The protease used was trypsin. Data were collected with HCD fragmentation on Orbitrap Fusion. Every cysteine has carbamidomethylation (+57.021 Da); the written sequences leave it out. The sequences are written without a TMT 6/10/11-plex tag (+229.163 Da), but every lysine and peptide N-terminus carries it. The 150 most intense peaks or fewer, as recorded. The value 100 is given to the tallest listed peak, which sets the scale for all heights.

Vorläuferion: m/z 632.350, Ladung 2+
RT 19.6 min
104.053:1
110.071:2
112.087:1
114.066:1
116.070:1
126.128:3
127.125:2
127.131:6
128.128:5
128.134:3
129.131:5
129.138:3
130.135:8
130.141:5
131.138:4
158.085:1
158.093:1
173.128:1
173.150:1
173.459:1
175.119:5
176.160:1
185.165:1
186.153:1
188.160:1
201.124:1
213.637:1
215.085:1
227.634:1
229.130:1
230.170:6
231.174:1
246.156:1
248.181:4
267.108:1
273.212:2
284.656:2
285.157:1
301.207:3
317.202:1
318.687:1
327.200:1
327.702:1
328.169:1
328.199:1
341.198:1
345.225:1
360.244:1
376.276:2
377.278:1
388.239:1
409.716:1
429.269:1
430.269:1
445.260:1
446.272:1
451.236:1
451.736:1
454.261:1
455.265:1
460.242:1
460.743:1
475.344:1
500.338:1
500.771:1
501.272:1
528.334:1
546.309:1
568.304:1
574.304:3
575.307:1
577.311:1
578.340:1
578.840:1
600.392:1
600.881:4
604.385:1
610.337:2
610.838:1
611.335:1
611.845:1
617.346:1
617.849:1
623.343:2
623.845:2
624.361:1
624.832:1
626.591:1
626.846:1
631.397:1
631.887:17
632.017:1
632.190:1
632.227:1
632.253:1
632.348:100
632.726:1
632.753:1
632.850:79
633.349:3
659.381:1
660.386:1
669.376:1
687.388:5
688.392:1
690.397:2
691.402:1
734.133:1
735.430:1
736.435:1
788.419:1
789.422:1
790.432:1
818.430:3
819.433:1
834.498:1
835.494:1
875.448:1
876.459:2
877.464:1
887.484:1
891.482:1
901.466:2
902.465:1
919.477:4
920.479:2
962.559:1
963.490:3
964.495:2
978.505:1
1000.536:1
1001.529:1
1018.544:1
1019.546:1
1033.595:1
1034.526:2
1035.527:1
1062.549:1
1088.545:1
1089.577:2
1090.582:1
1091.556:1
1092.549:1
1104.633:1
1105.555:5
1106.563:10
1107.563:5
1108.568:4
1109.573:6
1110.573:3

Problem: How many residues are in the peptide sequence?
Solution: It contains 10 residues.

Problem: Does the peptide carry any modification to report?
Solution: None.

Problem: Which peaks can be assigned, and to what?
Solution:
ion	m/z
y1+ +R	175.119
y2+ +A	246.156
y3+ +V	345.225
y4+ +T	446.272
y5+ +M	577.311
y6+ +L	690.397
y8+ +GE	876.459
y9+ +S	963.490
b1+ +A	301.207
b2+ +S	388.239
b3+ +G	445.260
b4+ +E	574.304
b5+ +L	687.388
b6+ +M	818.430
b7+ +T	919.477
b8+ +V	1018.544
b9+ +A	1089.577
y1-NH3+	158.093
y2-NH3+	229.130
y3-NH3+	328.199
b5-H2O+	669.376
b7-H2O+	901.466
b8-H2O+	1000.536
a1+	273.212
a2+	360.244
a4+	546.309
a6+	790.432
a7+	891.482
precursor-H2O++	623.343
precursor++	632.348
imm M	104.053
imm R-NH3	112.087
whole tag	230.170
reporter ion	126.128
reporter ion	127.125
reporter ion	127.131
reporter ion	128.128
reporter ion	128.134
reporter ion	129.131
reporter ion	129.138
reporter ion	130.135
reporter ion	130.141
reporter ion	131.138
whole tag isotope	231.174
b4+ isotope	575.307
precursor-H2O++ isotope	623.845
precursor++ isotope	632.850
precursor++ 2nd isotope	633.349
b5+ isotope	688.392
y6+ isotope	691.402
b6+ isotope	819.433
y8+ isotope	877.464
b7-H2O+ isotope	902.465
b7+ isotope	920.479
y9+ isotope	964.495
b8+ isotope	1019.546
b9+ isotope	1090.582

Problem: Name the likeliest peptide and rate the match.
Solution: {"ASGELMTVAR": "confident"}
Another precursor seems to contribute: AQVMEVK, 2+, precursor 631.88. Ions: y1+ 376.276, b2+ 429.269, y2+ 475.344, b3+ 528.334, y3+ 604.385, y4+ 735.430, b5+ 788.419, y5+ 834.498, b6+ 887.484, y6+ 962.559